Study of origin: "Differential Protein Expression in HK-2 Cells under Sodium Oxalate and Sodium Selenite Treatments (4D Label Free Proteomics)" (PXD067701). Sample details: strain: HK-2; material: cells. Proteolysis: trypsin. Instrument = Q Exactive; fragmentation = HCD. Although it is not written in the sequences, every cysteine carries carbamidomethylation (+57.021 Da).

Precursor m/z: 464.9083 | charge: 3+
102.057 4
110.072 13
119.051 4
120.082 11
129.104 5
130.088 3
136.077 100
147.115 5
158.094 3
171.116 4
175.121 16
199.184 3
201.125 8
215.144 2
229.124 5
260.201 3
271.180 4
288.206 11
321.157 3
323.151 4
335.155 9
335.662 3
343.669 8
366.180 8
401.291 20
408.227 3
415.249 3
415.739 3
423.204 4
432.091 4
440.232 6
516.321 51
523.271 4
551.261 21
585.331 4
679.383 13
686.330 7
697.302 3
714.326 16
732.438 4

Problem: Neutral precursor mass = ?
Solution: 1391.703 Da = 3 × (m/z − 1.00728).

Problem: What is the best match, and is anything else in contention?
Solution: {"DIHGQYYDLLR": 0.99}

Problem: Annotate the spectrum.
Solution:
136.08: imm(Y)
516.32: y4+
551.26: b5+
401.29: y3+
714.33: b6+
175.12: y1+
110.07: imm(H)
679.38: y5+
288.21: y2+
366.18: b3+
201.13: a2+
686.33: a6+
229.12: b2+
423.20: b4+
271.18: y2-NH3+
323.15: int HGQ
697.30: b6-NH3+
158.09: y1-NH3+

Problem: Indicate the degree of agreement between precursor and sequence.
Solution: Expected m/z 464.9017; deviation +14.1 ppm.

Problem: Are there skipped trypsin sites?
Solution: None present.

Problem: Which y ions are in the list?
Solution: y1, y2, y3, y4 and y5.

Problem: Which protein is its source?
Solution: Serine/threonine-protein phosphatase PP1-alpha catalytic subunit (PPP1CA, P62136), residues 64 to 74; it is shared, with other genes numbering 1.